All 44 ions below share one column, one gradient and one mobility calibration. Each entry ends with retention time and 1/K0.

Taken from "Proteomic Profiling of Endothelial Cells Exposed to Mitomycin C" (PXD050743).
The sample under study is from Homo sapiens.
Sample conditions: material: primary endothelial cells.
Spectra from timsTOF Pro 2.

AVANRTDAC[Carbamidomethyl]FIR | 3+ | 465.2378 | 15.4 min | 0.746
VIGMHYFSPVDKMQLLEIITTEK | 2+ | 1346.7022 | 57.9 min | 1.361
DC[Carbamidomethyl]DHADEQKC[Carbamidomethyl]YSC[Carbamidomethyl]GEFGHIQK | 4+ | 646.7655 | 13.4 min | 0.867
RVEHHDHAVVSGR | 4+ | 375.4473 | 5.2 min | 0.736
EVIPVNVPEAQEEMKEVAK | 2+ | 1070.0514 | 41.3 min | 1.202
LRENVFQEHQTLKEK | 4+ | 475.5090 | 12.9 min | 0.762
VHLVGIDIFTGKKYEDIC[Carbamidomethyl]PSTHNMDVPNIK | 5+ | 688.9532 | 46.7 min | 0.987
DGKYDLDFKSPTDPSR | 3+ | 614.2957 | 22.9 min | 0.853
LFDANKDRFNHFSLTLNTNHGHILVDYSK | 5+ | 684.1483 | 40.3 min | 0.929
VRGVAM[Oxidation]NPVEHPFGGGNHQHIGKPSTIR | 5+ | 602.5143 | 18.1 min | 0.932
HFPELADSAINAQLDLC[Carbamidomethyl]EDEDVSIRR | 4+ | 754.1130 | 47.7 min | 0.968
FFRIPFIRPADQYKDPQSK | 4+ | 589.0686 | 40.5 min | 0.869
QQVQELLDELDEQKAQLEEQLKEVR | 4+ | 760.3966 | 56.9 min | 0.976
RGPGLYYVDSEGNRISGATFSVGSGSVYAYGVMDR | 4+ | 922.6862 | 47.9 min | 1.131
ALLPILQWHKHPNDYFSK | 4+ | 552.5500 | 44.2 min | 0.809
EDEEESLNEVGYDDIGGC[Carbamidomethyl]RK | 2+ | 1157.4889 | 24.6 min | 1.168
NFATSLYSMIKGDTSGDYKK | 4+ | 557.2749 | 49.8 min | 0.796
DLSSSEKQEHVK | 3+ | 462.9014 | 6.7 min | 0.744
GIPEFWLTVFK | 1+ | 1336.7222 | 62.1 min | 1.552
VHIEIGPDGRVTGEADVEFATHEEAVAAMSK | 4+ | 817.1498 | 40.6 min | 1.012
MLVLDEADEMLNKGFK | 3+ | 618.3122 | 54.1 min | 0.875
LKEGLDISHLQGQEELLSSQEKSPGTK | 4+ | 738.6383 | 32.4 min | 0.967
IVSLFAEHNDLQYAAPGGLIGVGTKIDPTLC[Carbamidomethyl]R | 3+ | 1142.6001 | 55.5 min | 1.318
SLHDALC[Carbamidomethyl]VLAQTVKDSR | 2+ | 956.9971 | 48.0 min | 1.223
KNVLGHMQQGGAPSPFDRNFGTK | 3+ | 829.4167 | 24.1 min | 0.978
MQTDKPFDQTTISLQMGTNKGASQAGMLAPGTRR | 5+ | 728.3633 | 35.6 min | 0.991
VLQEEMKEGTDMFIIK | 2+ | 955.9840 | 41.8 min | 1.157
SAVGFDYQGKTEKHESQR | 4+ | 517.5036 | 9.8 min | 0.815
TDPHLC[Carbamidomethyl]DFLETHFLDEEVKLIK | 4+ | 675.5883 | 56.2 min | 0.864
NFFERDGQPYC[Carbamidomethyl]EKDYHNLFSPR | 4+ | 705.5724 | 34.3 min | 0.903
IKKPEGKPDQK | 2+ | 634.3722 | 5.3 min | 0.892
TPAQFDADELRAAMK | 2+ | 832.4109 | 31.9 min | 1.066
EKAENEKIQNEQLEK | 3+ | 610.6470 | 8.2 min | 0.832
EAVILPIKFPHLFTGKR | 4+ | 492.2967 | 50.3 min | 0.796
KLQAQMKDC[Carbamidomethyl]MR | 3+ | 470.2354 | 8.9 min | 0.791
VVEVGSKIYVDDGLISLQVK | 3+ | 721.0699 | 49.7 min | 0.999
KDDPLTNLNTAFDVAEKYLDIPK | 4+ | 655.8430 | 61.3 min | 0.907
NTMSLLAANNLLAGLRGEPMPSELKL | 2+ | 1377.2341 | 61.1 min | 1.459
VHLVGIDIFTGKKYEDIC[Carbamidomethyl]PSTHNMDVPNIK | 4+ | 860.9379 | 46.7 min | 0.998
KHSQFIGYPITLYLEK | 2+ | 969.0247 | 46.3 min | 1.153
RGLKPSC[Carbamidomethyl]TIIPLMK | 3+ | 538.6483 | 31.6 min | 0.883
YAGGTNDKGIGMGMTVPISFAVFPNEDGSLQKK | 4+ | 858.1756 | 55.5 min | 1.051
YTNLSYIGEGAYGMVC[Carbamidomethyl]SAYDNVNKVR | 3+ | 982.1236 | 54.2 min | 0.956
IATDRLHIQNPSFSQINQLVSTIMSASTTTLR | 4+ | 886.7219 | 62.5 min | 0.952